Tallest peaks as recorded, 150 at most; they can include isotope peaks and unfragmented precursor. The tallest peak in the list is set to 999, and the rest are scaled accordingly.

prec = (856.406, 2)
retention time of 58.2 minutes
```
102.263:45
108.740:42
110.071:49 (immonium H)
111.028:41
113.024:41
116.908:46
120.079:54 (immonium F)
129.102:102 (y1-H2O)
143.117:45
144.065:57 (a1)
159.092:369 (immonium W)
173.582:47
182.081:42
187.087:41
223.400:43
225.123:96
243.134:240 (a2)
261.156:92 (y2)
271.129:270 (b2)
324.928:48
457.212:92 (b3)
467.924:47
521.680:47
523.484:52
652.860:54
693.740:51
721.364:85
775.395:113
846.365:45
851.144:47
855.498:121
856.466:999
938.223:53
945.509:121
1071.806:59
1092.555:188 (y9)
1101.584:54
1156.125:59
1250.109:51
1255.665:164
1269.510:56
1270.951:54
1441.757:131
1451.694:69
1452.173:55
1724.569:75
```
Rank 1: [Acetyl]-EVWYFGLHYVDNK
Assignment confidence: fairly high
Modifications: acetylation on the N-terminus | Elemental formula: C83H110N18O22 | Calculated monoisotopic mass: 1710.8042 Da | Explained intensity: 32% | Cleavages seen: 4 of 12 | Protein match: Ezrin (EZR, P15311) | Position in protein: 41-53

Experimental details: The sample was taken from Homo sapiens. The peptides result from digestion with trypsin. The peptide ions were fragmented by HCD.